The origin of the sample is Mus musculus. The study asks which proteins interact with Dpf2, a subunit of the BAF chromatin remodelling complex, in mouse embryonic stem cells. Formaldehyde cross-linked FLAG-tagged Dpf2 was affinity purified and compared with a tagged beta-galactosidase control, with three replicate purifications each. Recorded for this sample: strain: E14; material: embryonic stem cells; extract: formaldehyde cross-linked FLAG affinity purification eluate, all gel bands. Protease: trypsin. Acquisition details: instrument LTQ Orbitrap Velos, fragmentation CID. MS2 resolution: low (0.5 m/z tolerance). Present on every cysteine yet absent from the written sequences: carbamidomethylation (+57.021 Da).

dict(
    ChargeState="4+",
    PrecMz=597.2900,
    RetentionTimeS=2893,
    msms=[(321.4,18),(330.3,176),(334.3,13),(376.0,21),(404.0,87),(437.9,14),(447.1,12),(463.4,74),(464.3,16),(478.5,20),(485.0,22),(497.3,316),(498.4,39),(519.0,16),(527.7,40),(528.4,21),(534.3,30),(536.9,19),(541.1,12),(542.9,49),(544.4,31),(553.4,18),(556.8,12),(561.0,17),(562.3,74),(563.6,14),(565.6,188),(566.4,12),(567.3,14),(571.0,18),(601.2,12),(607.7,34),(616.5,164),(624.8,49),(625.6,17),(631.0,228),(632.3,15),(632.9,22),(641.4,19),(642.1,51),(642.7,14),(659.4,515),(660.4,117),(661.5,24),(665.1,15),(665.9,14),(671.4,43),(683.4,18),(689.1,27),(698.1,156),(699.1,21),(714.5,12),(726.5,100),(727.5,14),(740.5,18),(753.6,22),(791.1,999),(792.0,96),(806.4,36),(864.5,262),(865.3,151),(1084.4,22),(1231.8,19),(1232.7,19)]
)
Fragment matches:
330.3: y6(2+)
404.0: y7(2+)
463.4: y4
464.3: y4 13C
497.3: b5
498.4: b5 13C
562.3: y5
631.0: y17(3+)
659.4: y6
660.4: y6 13C
698.1: b13(2+)
726.5: b14(2+)
791.1: b15(2+)
806.4: y7
864.5: b16(2+)
Peptide matches:
- RGAPDPRVDDDSLGEFPVSNSR | 90%
Elemental formula: C99H156N32O37
Calculated monoisotopic mass: 2385.1309 Da
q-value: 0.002
Observed mass: 2385.131 Da
Stretches of unproven order: R1-D5, P6-L13, S19-R22